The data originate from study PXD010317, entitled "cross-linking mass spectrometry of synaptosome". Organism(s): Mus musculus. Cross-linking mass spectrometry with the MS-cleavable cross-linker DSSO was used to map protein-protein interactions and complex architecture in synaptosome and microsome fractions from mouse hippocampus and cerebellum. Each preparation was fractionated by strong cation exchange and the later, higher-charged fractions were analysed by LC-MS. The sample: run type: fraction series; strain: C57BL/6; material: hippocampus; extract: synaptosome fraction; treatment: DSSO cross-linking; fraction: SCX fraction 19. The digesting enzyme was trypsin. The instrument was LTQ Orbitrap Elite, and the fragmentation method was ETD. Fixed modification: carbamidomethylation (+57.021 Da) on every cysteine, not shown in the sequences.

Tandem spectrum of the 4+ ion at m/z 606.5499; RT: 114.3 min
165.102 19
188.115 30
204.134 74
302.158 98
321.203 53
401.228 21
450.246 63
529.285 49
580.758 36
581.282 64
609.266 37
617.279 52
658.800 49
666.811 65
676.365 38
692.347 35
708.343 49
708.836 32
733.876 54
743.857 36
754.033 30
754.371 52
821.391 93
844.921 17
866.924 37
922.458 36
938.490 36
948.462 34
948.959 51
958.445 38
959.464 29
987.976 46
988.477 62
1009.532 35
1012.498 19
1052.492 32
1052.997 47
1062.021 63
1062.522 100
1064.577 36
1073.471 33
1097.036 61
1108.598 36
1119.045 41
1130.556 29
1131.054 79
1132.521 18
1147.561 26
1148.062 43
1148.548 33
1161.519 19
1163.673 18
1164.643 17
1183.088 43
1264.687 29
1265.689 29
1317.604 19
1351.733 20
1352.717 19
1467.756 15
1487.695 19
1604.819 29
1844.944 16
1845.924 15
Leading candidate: FREMIPFAVVGSDHEYQVNGK
Posterior probability: 99%
Modified residues: none
Formula: C109H163N29O32S
Calculated monoisotopic mass: 2422.1740 Da
Error: -1.4 ppm
Bond coverage: 18 of 20
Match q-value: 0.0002
Source protein: Septin-9 (Septin9, Q80UG5)
Protein positions: 489-509
Protein's organism: Mus musculus
Precursor neutral mass: 2422.170 Da
Annotated peaks:
* 1062.522 = c18(2+) iso1
* 302.158 = z3
* 821.391 = z7
* 204.134 = y2
* 581.282 = c4
* 450.246 = c3
* 1062.021 = c18(2+)
* 988.477 = z18(2+) iso1
* 733.876 = c13(2+)
* 321.203 = c2
* 754.371 = z20(3+) iso1
* 948.959 = c16(2+) iso1
* 529.285 = z5
* 708.343 = z13(2+)
* 658.800 = z12(2+)
* 1052.997 = z19(2+) iso1
* 987.976 = z18(2+)
* 1148.062 = c20(2+) iso1
* 1119.045 = c19(2+)
* 958.445 = z8
* 676.365 = c12(2+)
* 866.924 = c15(2+)
* 609.266 = z11(2+)
* 743.857 = z14(2+)
* 938.490 = c7
* 580.758 = z10(2+)
* 922.458 = z17(2+)
* 1108.598 = c9
* 692.347 = z6
* 1009.532 = c8
* 948.462 = c16(2+)
* 1073.471 = z9
* 1052.492 = z19(2+)
* 754.033 = z20(3+)
* 188.115 = z2
* 1265.689 = c11 iso1
* 1264.687 = c11
* 959.464 = z8+1
* 1130.556 = z20(2+)
* 1147.561 = c20(2+)
* 401.228 = z4
* 1351.733 = c12
* 165.102 = c1
* 1012.498 = c17(2+)
* 1317.604 = z12+1
* 1161.519 = z10+1